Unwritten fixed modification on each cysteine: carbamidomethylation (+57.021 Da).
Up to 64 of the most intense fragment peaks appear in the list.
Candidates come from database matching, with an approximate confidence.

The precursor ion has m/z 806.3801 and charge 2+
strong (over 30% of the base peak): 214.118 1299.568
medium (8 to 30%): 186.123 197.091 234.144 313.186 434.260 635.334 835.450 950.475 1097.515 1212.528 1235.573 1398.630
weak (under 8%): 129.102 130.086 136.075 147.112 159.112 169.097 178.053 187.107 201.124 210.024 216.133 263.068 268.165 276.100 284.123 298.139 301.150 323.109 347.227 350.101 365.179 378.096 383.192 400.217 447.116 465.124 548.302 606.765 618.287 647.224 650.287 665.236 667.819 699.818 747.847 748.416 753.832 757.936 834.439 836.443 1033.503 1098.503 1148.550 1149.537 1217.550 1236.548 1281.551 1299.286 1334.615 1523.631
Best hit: VNVSDM[Oxidation]DSISNSLSK (prob. 99%)
Formula: C64H110N18O28S; Error: -0.1 ppm; Intensity explained: 83%; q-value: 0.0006; Protein's organism: Dictyostelium discoideum; Observed mass: 1610.746 Da; Residues the ladder does not order: V1-N2
Annotation:
y1 +K: 147.112
y2 +S: 234.144
y3 +L: 347.227
y4 +S: 434.260
y5 +N: 548.302
y6 +S: 635.334
y7 +I: 748.416
y8 +S: 835.450
y9 +D: 950.475
y10 +M[Oxidation]: 1097.515
y11 +D: 1212.528
y11++: 606.765
y12 +S: 1299.568
y12++: 650.287
y13 +V: 1398.630
y13++: 699.818
b2 +VN: 214.118
b3 +V: 313.186
b4 +S: 400.217
y1-H2O: 129.102
y1-NH3: 130.086
y2-H2O: 216.133
y12-CH4SO: 1235.573
y12-H2O: 1281.551
y12-CH4SO++: 618.287
y13-CH4SO++: 667.819
b2-NH3: 197.091
b4-NH3: 383.192
a2: 186.123
internal VS-CO: 159.112
internal VS-H2O: 169.097
internal VS: 187.107
internal SI: 201.124
internal DM[Oxidation]: 263.068
internal NVS: 301.150
internal SDM[Oxidation]: 350.101
internal DM[Oxidation]D: 378.096
internal SDM[Oxidation]D: 465.124

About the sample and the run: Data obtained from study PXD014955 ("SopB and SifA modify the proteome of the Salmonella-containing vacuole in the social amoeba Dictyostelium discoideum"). Species listed for the study: Dictyostelium discoideum and Salmonella enterica subsp. enterica serovar Typhimurium str. 14028S. Digestion enzyme: trypsin. Spectra were recorded on Q Exactive using HCD fragmentation.